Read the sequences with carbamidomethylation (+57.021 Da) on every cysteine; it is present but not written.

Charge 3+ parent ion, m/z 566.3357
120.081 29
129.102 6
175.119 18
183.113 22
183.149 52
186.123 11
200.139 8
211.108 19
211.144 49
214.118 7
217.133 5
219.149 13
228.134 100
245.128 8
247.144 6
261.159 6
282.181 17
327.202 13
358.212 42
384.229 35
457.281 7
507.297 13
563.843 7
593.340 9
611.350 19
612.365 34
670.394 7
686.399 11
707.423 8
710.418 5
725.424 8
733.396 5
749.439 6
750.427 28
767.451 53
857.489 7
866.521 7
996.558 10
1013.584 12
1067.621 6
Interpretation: LNVFPIFVPPLRER
Assignment confidence: 0.99
Other possibilities: none close
PTMs: none
Elemental formula: C82H129N21O18
Theoretical neutral mass: 1695.9824 Da
Explained intensity: 84%
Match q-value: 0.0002
Observed mass: 1695.985 Da
Order not shown by the fragments: L1-N2, P10-E13
Peaks accounted for:
120.081 F immonium
175.119 y(1)
183.149 int PI-CO
186.123 int NV-CO
200.139 a(2)
211.108 b(2)-NH3
211.144 int PI
214.118 int NV
217.133 int FP-CO
219.149 int VF-CO
228.134 b(2)
245.128 int FP
247.144 int VF
261.159 int IF
327.202 b(3)
358.212 int FPI
384.229 y(6)++
457.281 int VFPI
507.297 y(8)++
563.843 y(9)++
593.340 int PPLRE
612.365 y(10)++
670.394 y(5)
749.439 y(6)-H2O
750.427 y(6)-NH3
767.451 y(6)
866.521 y(7)
996.558 y(8)-NH3
1013.584 y(8)

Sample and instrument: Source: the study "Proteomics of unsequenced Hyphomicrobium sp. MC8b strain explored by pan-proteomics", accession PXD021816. Sample origin: Hyphomicrobium sp. MC8b. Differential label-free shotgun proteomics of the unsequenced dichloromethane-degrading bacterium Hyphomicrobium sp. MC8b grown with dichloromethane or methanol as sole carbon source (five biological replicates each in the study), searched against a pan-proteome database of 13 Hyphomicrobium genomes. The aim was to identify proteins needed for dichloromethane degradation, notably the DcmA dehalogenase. Recorded for this sample: strain: MC8b; material: cells; medium: mineral minimal medium; time: exponential phase; genome: PRJEB40967. Enzyme: trypsin. Instrument used: Q Exactive HF.